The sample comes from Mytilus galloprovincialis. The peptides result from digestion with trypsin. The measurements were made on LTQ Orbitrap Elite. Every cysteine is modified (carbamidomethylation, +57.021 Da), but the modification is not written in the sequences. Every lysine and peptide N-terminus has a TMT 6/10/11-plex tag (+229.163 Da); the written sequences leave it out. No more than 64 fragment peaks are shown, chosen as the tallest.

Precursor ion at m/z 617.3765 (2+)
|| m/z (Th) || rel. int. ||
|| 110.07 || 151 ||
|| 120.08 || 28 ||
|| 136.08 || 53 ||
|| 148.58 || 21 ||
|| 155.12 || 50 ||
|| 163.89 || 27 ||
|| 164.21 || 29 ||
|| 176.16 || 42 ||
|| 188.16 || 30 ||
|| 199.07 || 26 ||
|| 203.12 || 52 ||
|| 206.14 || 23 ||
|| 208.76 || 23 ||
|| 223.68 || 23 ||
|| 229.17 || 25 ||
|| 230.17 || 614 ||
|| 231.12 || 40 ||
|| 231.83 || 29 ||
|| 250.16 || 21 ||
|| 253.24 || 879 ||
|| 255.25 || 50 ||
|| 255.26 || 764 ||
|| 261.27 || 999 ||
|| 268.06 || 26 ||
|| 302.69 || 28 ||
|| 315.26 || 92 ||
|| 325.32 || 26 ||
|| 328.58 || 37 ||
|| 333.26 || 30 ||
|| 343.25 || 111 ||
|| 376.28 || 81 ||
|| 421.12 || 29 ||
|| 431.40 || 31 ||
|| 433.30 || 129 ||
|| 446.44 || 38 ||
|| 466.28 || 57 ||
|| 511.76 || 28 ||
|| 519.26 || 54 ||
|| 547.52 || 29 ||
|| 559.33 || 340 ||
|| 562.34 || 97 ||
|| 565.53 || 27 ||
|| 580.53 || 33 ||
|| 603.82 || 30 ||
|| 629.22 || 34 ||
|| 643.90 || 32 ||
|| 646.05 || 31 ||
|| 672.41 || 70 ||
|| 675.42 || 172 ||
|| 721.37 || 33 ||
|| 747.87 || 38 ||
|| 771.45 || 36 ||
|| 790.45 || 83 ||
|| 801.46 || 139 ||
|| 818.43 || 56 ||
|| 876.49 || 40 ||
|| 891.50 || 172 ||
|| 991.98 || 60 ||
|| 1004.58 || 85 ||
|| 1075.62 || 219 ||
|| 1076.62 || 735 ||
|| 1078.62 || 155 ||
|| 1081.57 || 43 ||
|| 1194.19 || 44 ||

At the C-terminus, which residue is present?
Lysine, written K.

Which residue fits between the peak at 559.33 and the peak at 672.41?
The interval measures 113.08 and matches leucine or isoleucine (L/I), residue mass 113.08.

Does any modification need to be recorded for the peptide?
Modifications to report: none.

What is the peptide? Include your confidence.
  LTDLEGK (0.99)

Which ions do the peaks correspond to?
y1 (376.28), y2 (433.30), y3 (562.34), y4 (675.42), y5 (790.45), y6 (891.50), b1 (343.25), b3 (559.33), b4 (672.41), b5 (801.46), a1 (315.26), cleaved tag (230.17)

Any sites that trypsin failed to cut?
No.

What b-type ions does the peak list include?
b1, b3, b4 and b5.

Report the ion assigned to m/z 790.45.
The signal at m/z 790.45 corresponds to y5, namely the last 5 residues (DLEGK), charge 1+.